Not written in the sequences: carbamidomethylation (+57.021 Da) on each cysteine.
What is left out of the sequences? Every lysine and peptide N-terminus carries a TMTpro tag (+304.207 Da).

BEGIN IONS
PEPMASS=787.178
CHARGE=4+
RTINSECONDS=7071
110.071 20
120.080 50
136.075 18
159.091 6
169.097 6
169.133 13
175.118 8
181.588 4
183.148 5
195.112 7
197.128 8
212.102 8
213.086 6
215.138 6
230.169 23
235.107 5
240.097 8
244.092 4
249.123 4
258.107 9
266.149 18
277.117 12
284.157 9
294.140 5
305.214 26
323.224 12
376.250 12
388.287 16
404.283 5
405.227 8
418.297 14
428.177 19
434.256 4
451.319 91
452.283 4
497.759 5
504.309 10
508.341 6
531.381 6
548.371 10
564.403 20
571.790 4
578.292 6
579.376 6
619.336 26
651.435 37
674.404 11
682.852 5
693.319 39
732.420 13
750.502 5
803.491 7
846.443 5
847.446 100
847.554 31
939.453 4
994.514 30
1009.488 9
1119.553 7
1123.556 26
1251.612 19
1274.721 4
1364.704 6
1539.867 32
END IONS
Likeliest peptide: AQDLDFEQLLEPPAPSQDPVSLK
Chance of being right: 99%
PTMs: only the fixed ones
Elemental formula: C129[13C]14H227N29[15N]4O45
Theoretical neutral mass: 3144.6840 Da
Explained intensity: 68%
Bond coverage: 16 of 22
Measured neutral mass: 3144.683 Da
Order taken from the database: L10-E11, P12-A14, P15-D18
What each peak is: {"y1": 451.319, "y2": 564.403, "y3": 651.435, "y4": 750.502, "y5": 847.554, "y9": 1274.721, "y12": 1539.867, "b1": 376.250, "b2": 504.309, "b3": 619.336, "b4": 732.420, "b5": 847.446, "b6": 994.514, "b7": 1123.556, "b8": 1251.612, "b9": 1364.704, "int PA": 169.097, "int PV-CO": 169.133, "int PP": 195.112, "int PV": 197.128, "int DP": 213.086, "int EQ-H2O": 240.097, "int QD": 244.092, "int FE-CO": 249.123, "int EQ": 258.107, "int PPA": 266.149, "int FE": 277.117, "int PSQD": 428.177, "int PPAPSQ": 578.292, "Imm-F": 120.080, "cleaved tag": 305.214}

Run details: The sample under study is from Mus musculus. Peptides were generated by digestion with trypsin. Which instrument? Orbitrap Fusion Lumos.